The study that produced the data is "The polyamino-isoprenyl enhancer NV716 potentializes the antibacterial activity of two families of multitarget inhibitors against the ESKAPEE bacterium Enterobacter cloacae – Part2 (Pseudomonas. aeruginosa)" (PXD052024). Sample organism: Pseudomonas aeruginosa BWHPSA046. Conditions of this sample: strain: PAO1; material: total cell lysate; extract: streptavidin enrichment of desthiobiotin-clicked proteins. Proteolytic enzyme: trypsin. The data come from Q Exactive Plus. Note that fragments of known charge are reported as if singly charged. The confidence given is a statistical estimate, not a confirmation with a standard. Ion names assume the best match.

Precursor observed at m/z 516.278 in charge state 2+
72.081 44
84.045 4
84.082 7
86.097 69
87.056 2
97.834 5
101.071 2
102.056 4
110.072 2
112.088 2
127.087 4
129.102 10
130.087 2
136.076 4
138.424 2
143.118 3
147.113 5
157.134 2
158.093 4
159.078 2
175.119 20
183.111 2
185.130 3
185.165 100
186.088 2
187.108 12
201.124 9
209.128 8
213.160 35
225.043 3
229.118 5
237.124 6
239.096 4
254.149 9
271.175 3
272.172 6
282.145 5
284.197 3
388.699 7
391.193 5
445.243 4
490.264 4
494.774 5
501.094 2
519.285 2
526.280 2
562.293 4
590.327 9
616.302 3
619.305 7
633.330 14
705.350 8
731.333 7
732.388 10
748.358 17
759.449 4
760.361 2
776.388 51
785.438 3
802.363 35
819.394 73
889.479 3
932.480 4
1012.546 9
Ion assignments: 175.119 y1, 391.193 y3, 562.293 y4, 633.330 y5, 748.358 y6, 819.394 y7, 932.480 y8, 213.160 b2, 284.197 b3, 158.093 y1-NH3, 616.302 y5-NH3, 731.333 y6-NH3, 802.363 y7-NH3, 185.165 a2, 157.134 IA-CO internal, 185.130 IA internal, 72.081 immonium V, 86.097 immonium L/I, 112.088 immonium R-NH3
Likeliest peptide: VIADAK[Carbamyl]TDR - 90%
PTMs: carbamylation on K6; Monoisotopic mass: 1030.5407 Da; Share of listed intensity explained: 63%; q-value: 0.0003; Source protein: Dihydrolipoyl dehydrogenase (lpdG, Q9I3D1); Organism: Pseudomonas aeruginosa